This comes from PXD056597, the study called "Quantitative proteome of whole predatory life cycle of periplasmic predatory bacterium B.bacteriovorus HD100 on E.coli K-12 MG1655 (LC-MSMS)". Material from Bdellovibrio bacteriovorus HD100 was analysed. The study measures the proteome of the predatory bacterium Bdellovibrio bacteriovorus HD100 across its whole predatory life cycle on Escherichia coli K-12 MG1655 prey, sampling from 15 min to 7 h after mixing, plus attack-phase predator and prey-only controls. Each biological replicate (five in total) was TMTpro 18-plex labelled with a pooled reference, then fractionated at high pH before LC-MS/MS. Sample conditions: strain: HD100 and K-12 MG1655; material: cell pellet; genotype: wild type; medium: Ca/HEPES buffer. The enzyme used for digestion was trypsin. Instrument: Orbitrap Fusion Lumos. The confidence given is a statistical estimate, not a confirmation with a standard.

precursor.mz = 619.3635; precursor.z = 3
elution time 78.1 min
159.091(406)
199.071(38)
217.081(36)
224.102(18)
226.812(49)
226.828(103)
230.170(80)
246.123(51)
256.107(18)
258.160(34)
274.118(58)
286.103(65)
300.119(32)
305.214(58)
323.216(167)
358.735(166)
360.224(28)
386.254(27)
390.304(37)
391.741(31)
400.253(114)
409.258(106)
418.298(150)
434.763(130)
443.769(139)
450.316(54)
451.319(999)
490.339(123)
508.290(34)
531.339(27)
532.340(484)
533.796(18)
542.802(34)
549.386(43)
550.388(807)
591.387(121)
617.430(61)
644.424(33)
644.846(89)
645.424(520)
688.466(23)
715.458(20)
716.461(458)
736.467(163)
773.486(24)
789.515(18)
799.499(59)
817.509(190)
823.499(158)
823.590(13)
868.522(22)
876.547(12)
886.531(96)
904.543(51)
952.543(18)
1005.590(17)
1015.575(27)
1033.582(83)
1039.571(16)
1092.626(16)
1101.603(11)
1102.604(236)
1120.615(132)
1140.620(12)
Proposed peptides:
1) (tmtpro)-LNLATSESWVK(tmtpro), uncertain, 50%
2) (tmtpro)-LNIATSESWVK(tmtpro), uncertain, 50%
Fragment assignments for the first candidate: y1 at 451.319, y2 at 550.388, y3 at 736.467, y4 at 823.499, y5 at 952.543, y6 at 1039.571, y7 at 1140.620, b1 at 418.298, b2 at 532.340, b3 at 645.424, b4 at 716.461, b5 at 817.509, b6 at 904.543, b7 at 1033.582, b8 at 1120.615, y3-17^2 at 360.224, b5-18 at 799.499, b6-18 at 886.531, b7-18 at 1015.575, b8-18 at 1102.604, a1 at 390.304, a3 at 617.430, a4 at 688.466, a5 at 789.515, a6 at 876.547, a7 at 1005.590, a8 at 1092.626, internal SE-18 at 199.071, internal SE at 217.081, internal SW-28 at 246.123, internal SW-18 at 256.107, internal SW at 274.118, imm. W at 159.091, whole tag at 305.214